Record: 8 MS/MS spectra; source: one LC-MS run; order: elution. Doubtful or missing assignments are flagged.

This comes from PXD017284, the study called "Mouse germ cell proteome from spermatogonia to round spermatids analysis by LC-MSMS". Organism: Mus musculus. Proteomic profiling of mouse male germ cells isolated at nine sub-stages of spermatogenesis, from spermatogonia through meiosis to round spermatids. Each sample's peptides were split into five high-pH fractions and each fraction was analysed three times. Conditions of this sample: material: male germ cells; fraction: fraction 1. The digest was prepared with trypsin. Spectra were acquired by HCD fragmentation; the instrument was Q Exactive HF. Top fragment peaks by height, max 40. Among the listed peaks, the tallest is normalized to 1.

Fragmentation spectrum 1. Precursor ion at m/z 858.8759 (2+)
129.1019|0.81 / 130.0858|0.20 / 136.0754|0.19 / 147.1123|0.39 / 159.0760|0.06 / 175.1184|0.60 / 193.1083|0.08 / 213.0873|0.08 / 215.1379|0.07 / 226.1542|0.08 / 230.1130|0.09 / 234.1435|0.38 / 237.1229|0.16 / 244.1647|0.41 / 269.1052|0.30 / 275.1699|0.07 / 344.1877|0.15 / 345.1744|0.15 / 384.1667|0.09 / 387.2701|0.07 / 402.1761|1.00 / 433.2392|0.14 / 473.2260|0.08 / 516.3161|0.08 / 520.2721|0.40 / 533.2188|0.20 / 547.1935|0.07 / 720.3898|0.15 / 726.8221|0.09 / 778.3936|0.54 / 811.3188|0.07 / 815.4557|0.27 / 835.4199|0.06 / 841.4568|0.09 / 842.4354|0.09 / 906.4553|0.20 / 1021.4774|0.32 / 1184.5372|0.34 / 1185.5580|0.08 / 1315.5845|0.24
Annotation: 147.11 y1 +K, 234.14 y2 +S, 433.24 y4 +AQ, 520.27 y5 +S, 720.39 y7 +SI, 835.42 y8 +D, 906.46 y9 +A, 1021.48 y10 +N[Deamidated], 1184.54 y11 +Y, 1315.58 y12 +M, 726.82 y13^2 +H, 402.18 b3 +TYH, 533.22 b4 +M, 811.32 b6 +YN[Deamidated], 129.10 y1-H2O, 130.09 y1-NH3, 344.19 y3-H2O, 345.17 y3-NH3, 384.17 b3-H2O, 237.12 a2, 159.08 int(SA), 269.11 int(HM), 547.19 int(HMYN[Deamidated]), 136.08 Imm-Y
Candidate: TYHMYN[Deamidated]ADSISAQSK
Confidence in the match: 0.99
Alternatives: none

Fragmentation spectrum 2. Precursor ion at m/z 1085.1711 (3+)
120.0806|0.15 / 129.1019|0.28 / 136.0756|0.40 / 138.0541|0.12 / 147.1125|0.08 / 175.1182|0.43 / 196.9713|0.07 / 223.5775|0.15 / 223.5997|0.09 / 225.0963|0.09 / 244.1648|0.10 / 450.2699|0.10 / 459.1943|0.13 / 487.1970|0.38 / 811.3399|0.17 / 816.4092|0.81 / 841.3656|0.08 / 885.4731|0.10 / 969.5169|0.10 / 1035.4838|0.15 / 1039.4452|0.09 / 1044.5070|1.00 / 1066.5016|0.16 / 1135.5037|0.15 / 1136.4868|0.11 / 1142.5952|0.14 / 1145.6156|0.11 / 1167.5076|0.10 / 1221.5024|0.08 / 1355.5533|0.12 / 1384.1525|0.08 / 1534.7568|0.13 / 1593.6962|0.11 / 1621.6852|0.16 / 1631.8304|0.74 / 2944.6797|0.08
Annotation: 175.12 y1 +R, 1145.62 y10, 1534.76 y13 +PYE, 1631.83 y14 +P, 816.41 y14^2, 487.20 b4, 1621.69 b14, 811.34 b14^2, 459.19 a4, 1593.70 a14, 120.08 Imm-F, 136.08 Imm-Y
Candidate: SFDHPGKDVEQDHEPPYEISVQEEITAR with an M+1 precursor
Confidence in the match: 0.60
Alternatives: none

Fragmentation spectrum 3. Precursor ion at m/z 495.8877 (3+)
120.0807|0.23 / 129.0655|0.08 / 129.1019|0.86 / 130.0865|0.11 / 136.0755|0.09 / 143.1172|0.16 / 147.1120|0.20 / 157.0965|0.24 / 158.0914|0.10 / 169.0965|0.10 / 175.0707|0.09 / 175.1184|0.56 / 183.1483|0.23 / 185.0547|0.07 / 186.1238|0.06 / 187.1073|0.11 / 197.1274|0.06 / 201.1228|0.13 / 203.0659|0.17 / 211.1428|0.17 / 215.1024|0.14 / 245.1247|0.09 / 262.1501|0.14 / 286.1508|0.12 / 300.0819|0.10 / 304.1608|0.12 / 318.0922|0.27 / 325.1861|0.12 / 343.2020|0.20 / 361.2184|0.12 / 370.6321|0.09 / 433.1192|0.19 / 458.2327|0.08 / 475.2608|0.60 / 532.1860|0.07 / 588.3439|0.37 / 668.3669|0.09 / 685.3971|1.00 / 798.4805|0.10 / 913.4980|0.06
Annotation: 175.12 y1 +R, 304.16 y2 +E, 158.09 y1-NH3, 286.15 y2-H2O, 143.12 a2
Candidate: VAGMDVELTVEER + a calcium ion in place of two protons (+37.947 Da) (site open)
Confidence in the match: 0.35
Alternatives: none

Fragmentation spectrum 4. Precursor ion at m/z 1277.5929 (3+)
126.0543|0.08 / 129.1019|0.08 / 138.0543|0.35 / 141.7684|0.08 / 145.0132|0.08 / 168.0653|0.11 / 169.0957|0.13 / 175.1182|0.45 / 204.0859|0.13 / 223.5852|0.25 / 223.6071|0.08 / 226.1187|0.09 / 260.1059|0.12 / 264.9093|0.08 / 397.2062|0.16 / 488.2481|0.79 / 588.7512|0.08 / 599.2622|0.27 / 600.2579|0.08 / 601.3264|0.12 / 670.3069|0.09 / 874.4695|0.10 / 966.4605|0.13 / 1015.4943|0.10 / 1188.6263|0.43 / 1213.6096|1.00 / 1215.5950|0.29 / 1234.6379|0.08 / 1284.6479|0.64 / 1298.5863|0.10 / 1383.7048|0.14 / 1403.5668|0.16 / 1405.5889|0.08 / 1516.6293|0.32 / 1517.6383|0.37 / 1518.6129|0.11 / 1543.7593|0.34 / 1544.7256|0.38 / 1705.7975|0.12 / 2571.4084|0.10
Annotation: 175.12 y1 +R, 488.25 y4 +PTD, 601.33 y5 +L, 874.47 y8 +TTA, 1213.61 y11 +PQN, 1284.65 y12 +A, 1383.70 y13 +V, 1543.76 y14 +C[Carbamidomethyl], 1403.57 b14, 1516.63 b15 +I, 169.10 int(PA), 226.12 int(PQ), 260.11 int(VC[Carbamidomethyl]), 397.21 int(PAID), 599.26 int(PAIDSD), 1517.64 b15+i
Candidate: NSGSSQDSSVHTSEIPAIDSDAVC[Carbamidomethyl]VAPQNTTALPTDR with an M+3 precursor
Confidence in the match: 0.90
Alternatives: none

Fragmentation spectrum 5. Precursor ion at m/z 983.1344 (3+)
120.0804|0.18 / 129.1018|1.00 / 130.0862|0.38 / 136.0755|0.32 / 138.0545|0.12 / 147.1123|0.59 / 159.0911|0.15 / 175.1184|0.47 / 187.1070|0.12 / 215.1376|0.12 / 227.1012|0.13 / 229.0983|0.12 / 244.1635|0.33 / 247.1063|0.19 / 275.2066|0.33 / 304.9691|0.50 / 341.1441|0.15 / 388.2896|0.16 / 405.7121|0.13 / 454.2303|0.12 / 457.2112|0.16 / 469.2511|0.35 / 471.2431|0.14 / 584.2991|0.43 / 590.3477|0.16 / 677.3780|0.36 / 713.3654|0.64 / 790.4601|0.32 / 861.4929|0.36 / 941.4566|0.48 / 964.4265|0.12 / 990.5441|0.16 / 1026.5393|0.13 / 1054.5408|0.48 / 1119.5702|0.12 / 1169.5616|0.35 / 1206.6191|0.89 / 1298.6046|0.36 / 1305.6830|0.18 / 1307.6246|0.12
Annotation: 147.11 y1 +K, 275.21 y2 +K, 388.29 y3 +I, 590.35 y5 +SD, 677.38 y6 +S, 790.46 y7 +L, 861.49 y8 +A, 990.54 y9 +E, 1119.57 y10 +E, 1206.62 y11 +S, 1305.68 y12 +V, 469.25 b4, 713.37 b6 +PF, 405.71 b7^2 +P, 941.46 b8 +M, 471.24 b8^2, 1054.54 b9 +I, 1169.56 b10 +D, 1298.60 b11 +E, 129.10 y1-H2O, 130.09 y1-NH3, 187.11 int(VS), 229.10 int(PM), 457.21 int(PMID), 120.08 Imm-F
Candidate: SPQRPFPMIDENN[Deamidated]DVSEEALSSDIKK
Confidence in the match: 0.50
Alternatives: SPQRPFPMIDEN[Deamidated]NDVSEEALSSDIKK (confidence 0.30); SPQRPFPMIDENNDVSEEALSSDIKK with an M+1 precursor (confidence 0.10)
The extra dalton could be deamidation or an isotope peak.

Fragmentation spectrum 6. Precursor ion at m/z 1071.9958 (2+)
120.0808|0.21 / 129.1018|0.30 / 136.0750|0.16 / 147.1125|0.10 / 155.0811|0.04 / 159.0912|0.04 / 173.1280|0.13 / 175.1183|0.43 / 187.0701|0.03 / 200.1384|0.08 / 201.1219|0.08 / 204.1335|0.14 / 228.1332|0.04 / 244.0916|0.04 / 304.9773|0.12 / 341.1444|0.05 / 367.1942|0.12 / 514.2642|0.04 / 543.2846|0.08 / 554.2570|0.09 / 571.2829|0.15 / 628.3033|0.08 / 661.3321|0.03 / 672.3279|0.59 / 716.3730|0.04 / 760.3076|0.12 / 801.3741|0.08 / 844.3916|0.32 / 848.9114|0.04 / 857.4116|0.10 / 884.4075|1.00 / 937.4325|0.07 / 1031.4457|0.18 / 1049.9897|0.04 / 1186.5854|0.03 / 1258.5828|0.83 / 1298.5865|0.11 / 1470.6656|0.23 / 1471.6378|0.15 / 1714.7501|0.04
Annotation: 175.12 y1 +R, 571.28 y5, 672.33 y6 +T, 884.41 y8 +PD, 1298.59 y11 +LWD, 1714.75 y14 +DWD, 543.28 b5, 844.39 b7 +WD, 1258.58 b10 +LWD, 1470.67 b12 +PD, 554.26 y5-NH3, 159.09 Imm-W
Candidate: TGIRDWDLWDPDTPPSDR with an M+1 precursor
Confidence in the match: 0.90
Alternatives: none

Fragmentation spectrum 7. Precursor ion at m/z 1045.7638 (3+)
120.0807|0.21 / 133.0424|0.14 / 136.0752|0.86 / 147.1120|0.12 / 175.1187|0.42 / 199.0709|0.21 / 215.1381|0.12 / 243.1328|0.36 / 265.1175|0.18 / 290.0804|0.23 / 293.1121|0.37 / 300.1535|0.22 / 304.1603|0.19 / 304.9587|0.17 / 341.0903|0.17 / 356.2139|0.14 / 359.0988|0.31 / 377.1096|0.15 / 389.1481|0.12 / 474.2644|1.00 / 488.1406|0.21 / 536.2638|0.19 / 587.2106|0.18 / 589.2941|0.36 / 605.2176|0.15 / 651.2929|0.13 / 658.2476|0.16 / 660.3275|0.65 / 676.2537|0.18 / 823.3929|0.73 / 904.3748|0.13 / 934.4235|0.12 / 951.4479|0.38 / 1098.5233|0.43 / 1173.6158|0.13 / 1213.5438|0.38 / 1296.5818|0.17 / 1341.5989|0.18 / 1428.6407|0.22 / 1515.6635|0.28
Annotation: 175.12 y1 +R, 304.16 y2 +E, 474.26 y4 +GL, 589.29 y5 +D, 660.33 y6 +A, 823.39 y7 +Y, 951.45 y8 +Q, 1098.52 y9 +F, 1213.54 y10 +D, 1341.60 y11 +Q, 1428.64 y12 +S, 1515.66 y13 +S, 377.11 b3 +ESC[Carbamidomethyl], 605.22 b5 +EV, 676.25 b6 +A, 904.37 b8 +LD, 934.42 y8-NH3, 199.07 b2-H2O, 359.10 b3-H2O, 488.14 b4-H2O, 587.21 b5-H2O, 658.25 b6-H2O, 215.14 int(LE-CO), 243.13 int(LE), 265.12 int(YE-CO), 290.08 int(C[Carbamidomethyl]E), 293.11 int(YE), 300.15 int(EVA), 389.15 int(C[Carbamidomethyl]EV), 120.08 Imm-F, 133.04 Imm-C(cam), 136.08 Imm-Y
Candidate: ESC[Carbamidomethyl]EVALDMYEYESSQDFQYADGLER with an M+1 precursor
Confidence in the match: 0.99
Alternatives: none

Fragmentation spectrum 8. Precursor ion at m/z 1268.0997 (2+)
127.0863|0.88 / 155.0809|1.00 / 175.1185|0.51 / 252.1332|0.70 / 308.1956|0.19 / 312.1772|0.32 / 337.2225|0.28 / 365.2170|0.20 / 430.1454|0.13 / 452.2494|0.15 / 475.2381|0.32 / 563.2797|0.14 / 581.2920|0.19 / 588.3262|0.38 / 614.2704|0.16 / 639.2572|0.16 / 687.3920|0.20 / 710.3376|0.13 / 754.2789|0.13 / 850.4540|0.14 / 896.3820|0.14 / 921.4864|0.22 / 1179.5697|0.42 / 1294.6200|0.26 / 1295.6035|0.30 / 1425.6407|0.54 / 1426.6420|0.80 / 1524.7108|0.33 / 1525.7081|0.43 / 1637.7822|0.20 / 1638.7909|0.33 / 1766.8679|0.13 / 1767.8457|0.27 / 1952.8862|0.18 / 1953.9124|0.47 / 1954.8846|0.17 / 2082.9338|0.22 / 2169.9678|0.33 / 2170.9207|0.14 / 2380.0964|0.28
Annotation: 175.12 y1 +R, 312.18 y2 +H, 475.24 y3 +Y, 588.33 y4 +L, 687.39 y5 +V, 850.45 y6 +Y, 921.49 y7 +A, 1179.57 y9 +EE, 1425.64 y11 +MD, 1524.71 y12 +V, 1637.78 y13 +L, 1952.89 y16 +GEE, 155.08 b2 +GP, 252.13 b3 +P, 365.22 b4 +L, 452.25 b5 +S, 581.29 b6 +E, 563.28 b6-H2O, 127.09 a2, 337.22 a4, 308.20 int(PPL), 1426.64 y11+i, 1525.71 y12+i, 1638.79 y13+i
Candidate: GPPLSEGEELVMDEEAYVLYHR with an M+2 precursor
Confidence in the match: 0.99
Alternatives: none